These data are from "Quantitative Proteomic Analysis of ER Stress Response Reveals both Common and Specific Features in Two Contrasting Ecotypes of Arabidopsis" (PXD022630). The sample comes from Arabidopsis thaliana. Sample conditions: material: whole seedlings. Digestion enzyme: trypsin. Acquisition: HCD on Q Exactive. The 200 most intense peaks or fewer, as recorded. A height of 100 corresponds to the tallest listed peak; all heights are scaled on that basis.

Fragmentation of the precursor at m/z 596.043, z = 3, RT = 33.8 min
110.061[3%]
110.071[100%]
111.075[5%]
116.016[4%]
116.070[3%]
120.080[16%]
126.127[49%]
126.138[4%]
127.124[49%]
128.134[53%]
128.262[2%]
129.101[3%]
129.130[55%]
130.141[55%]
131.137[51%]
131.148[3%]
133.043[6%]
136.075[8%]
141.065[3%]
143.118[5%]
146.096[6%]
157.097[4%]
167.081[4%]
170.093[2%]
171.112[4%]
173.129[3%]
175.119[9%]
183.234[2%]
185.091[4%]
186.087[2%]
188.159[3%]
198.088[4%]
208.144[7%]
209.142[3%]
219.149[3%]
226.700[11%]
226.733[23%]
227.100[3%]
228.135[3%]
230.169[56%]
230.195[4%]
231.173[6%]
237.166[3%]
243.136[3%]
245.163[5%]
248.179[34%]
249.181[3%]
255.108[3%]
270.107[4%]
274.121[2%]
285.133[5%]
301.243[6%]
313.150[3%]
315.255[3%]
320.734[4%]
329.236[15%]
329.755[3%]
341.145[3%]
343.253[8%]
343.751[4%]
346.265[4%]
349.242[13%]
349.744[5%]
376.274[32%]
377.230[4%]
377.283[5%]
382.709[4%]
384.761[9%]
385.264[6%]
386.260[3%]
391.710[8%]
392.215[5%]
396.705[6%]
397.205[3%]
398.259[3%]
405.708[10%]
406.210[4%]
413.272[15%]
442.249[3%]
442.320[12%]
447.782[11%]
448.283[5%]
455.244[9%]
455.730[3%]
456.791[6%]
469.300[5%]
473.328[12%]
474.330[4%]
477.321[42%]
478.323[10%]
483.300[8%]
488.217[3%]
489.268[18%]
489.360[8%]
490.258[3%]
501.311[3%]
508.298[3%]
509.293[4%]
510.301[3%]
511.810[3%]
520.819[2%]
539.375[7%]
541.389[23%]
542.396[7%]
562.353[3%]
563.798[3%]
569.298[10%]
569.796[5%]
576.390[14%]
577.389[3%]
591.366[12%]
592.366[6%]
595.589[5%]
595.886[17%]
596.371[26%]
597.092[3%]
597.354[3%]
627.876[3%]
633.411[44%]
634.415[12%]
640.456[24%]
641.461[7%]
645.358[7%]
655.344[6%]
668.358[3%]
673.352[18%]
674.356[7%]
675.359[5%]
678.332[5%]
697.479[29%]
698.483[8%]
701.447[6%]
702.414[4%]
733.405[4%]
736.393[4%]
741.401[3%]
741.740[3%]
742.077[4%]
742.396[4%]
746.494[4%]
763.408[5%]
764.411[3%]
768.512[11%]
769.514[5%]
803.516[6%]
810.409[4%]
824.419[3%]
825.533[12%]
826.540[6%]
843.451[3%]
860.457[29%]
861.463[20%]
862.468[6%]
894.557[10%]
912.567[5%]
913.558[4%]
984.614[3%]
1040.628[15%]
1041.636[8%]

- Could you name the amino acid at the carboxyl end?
  Lysine (K).

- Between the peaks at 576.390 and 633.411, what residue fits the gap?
  Gap: 57.021 | Match: glycine (G) | Residue mass: 57.021

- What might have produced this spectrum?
  (tmt)-IVVVGAGSAGLGVTK(tmt)
Estimated probability: 99%

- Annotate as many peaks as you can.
  cleaved tag (230.169); reporter (130.141); reporter (129.130); reporter (128.134); reporter (131.137); reporter (126.127); reporter (127.124); y4 (633.411); y2 (477.321); y1 (376.274); b5 (697.479); b4 (640.456); b3 (541.389); b10 (1040.628); y3 (576.390); y4 isotope (634.415); b2 (442.320); b7 (825.533); b6 (768.512); y2 isotope (478.323); b8-H2O (894.557); b5 isotope (698.483); b1 (343.253); b10 isotope (1041.636); b4 isotope (641.461); b3 isotope (542.396); y6 (803.516); b7 isotope (826.540); cleaved tag isotope (231.173); b8 (912.567); b6 isotope (769.514); y1 isotope (377.283); b8 isotope (913.558); y5 (746.494); a1 (315.255); y3 isotope (577.389); internal-VGA (228.135); reporter (131.148); internal-GAG (186.087)

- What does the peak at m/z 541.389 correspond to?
  The peak at m/z 541.389 is b3: the first 3 residues (IVV), charge 1+.

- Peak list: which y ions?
  y1, y2, y3, y4, y5 and y6.

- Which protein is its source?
  NAD-dependent malic enzyme 2, mitochondrial (NAD-ME2, Q8L7K9), residues 333 to 347 (other genes whose proteins hold it: 3).

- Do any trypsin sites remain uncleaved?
  Zero.